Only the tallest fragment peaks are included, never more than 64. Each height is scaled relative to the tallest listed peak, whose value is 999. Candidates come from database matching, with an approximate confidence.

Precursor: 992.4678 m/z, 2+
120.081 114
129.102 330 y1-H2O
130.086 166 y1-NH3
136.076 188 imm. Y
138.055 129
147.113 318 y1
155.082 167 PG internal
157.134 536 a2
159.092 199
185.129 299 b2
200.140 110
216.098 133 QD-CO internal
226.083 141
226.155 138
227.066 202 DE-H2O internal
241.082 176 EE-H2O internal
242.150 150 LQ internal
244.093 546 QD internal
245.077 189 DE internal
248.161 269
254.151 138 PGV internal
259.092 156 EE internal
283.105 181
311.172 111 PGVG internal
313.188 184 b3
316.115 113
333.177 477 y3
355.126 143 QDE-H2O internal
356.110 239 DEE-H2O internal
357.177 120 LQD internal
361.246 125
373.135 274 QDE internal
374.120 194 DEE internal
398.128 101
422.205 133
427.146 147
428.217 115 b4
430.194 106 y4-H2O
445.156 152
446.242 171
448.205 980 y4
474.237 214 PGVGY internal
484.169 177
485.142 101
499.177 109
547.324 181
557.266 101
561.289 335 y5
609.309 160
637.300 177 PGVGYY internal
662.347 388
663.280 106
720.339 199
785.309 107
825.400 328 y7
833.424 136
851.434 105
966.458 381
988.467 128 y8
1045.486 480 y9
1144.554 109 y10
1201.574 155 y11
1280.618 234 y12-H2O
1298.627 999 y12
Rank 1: ALQDEEPGVGYYTLDGEK [0.99]
Precursor mass error: +5.1 ppm; Backbone bonds with an ion: 13 of 17; From protein: Methyl-accepting chemotaxis protein (TDE_2270, Q73KE8); Measured neutral mass: 1982.921 Da; Order not shown by the fragments: A1-L2, Y12-T13, G16-E17

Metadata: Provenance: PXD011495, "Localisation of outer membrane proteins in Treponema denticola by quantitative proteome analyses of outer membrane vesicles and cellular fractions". Material from Treponema denticola ATCC 35405 was analysed. Sample conditions: strain: ATCC 35405. Proteolysis: trypsin. Instrument: Q Exactive, HCD.